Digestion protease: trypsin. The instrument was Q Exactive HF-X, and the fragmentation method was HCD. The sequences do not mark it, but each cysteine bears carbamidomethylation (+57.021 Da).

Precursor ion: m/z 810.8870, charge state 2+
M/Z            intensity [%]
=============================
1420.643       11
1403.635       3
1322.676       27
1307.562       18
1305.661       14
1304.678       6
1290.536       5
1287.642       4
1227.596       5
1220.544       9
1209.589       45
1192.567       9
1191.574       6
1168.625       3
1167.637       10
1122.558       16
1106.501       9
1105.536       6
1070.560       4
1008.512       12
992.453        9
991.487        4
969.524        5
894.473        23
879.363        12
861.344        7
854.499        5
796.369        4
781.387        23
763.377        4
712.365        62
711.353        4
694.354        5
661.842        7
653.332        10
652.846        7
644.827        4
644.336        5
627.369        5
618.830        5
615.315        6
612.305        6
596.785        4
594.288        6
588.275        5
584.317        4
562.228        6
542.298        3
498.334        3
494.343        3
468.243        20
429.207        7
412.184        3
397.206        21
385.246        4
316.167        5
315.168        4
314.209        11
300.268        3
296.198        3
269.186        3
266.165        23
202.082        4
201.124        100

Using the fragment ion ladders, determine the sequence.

The precursor at m/z 810.8870, charge 2+, has a neutral mass of 1619.759 Da.

y ladder (C-terminus first), start = water + proton (19.018):
y 266.165: +247.147 = an unread stretch
y 397.206: +131.041 = M
y 468.243: +71.037 = A
y 615.315: +147.072 = F
y 712.365: +97.050 = P
y 879.363: +166.998 = S(+79.97)
y 992.453: +113.090 = L/I
y 1106.501: +114.048 = N
y 1220.544: +114.043 = N
y 1307.562: +87.018 = S
y 1420.643: +113.081 = L/I
Delta mass, final y ion to intact peptide (MH+): 200.12 = maybe L/I + S, or T + V; order not shown

Reading from the N-terminal end, the b series starts at a proton (1.007):
b2 201.124: +200.117 = maybe L/I + S, or T + V; order not shown
b3 314.209: +113.085 = L/I

Reading, N- to C-terminus: [gap 200.117]LSNNLS[Phospho]PFAM[gap 247.147] (unresolved stretches are given as masses). Leu and Ile weigh the same, so both are written L.

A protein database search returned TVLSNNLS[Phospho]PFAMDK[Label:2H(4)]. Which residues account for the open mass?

The gap of 200.117 is TV, calculated 200.116.
The gap of 247.147 is DK[Label:2H(4)], calculated 247.147.
The peptide's calculated mass is 1619.757 Da.

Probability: 0.99
Fragment assignments:
266.165: y2 +DK[Label:2H(4)]
397.206: y3 +M
468.243: y4 +A
615.315: y5 +F
712.365: y6 +P
879.363: y7 +S[Phospho]
992.453: y8 +L
1106.501: y9 +N
1220.544: y10 +N
1307.562: y11 +S
1420.643: y12 +L
201.124: b2 +TV
314.209: b3 +L
694.354: y6-H2O
781.387: y7-H3PO4
861.344: y7-H2O
894.473: y8-H3PO4
1008.512: y9-H3PO4
1122.558: y10-H3PO4
1209.589: y11-H3PO4
1290.536: y11-NH3
1322.676: y12-H3PO4
1403.635: y12-NH3
661.842: y12-H3PO4^2
296.198: b3-H2O
612.305: b6-NH3
202.082: int SN
315.168: int LSN
316.167: int PFA
429.207: int LSNN